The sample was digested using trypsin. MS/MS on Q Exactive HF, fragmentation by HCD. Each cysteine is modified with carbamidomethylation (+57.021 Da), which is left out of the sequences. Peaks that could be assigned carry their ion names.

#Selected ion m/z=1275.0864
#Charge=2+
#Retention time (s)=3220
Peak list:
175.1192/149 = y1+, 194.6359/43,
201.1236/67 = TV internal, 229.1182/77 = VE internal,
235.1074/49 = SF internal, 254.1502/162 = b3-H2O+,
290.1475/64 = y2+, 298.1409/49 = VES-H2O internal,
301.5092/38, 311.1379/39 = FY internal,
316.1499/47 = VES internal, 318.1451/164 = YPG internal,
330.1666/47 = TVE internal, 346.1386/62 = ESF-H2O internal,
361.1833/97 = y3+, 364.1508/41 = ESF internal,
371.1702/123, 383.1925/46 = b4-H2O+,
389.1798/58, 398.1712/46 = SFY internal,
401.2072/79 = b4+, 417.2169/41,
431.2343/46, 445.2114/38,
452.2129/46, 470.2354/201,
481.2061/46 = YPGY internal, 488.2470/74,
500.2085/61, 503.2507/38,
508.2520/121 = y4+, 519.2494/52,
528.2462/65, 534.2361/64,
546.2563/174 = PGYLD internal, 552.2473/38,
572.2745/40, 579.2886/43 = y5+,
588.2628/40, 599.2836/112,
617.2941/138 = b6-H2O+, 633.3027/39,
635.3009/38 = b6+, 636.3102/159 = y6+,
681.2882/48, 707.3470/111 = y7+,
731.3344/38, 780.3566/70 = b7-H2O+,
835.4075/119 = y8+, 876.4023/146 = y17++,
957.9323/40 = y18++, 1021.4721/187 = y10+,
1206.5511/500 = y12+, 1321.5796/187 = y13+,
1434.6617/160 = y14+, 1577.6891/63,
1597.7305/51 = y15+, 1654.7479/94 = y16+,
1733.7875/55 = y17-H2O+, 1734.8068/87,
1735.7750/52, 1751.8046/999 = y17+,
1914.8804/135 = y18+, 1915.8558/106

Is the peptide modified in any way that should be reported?
No, nothing to report.

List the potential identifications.
ATVESFYPGYLDGQGEQAGAFADR
Confidence: very high
Runners-up: none